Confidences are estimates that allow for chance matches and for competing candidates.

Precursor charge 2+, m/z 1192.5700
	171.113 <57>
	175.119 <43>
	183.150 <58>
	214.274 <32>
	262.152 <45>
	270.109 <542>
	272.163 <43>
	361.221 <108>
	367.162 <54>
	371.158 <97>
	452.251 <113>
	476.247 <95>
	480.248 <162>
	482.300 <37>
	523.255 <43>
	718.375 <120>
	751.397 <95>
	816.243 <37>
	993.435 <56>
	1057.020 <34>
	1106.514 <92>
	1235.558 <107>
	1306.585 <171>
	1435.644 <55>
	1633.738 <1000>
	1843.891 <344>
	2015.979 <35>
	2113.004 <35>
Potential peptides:
* GLTPGDPLPTEAELC[Carbamidomethyl]DELDVSR - 99%
Mods: carbamidomethylation on C15
Explained intensity: 91%
Precursor neutral mass: 2383.125 Da
Order taken from the database: G1-L2, P4-D6, P7-L8, P9-T10, C15-D16, E17-L18
Ion assignments:
171.113,b2
175.119,y1
262.152,y2
270.109,internal PGD
272.163,b3
361.221,y3
367.162,internal PGDP
371.158,internal TPGD
476.247,y4
480.248,internal PGDPL
523.255,b6-H2O
718.375,y6
751.397,b8
993.435,y8
1106.514,y9
1235.558,y10
1306.585,y11
1435.644,y12
1633.738,y14
1843.891,y16
2113.004,y19

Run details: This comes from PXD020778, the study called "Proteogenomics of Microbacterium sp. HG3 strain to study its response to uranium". The sample was taken from Microbacterium sp. The protein sample was treated with trypsin for digestion. Run on Q Exactive HF.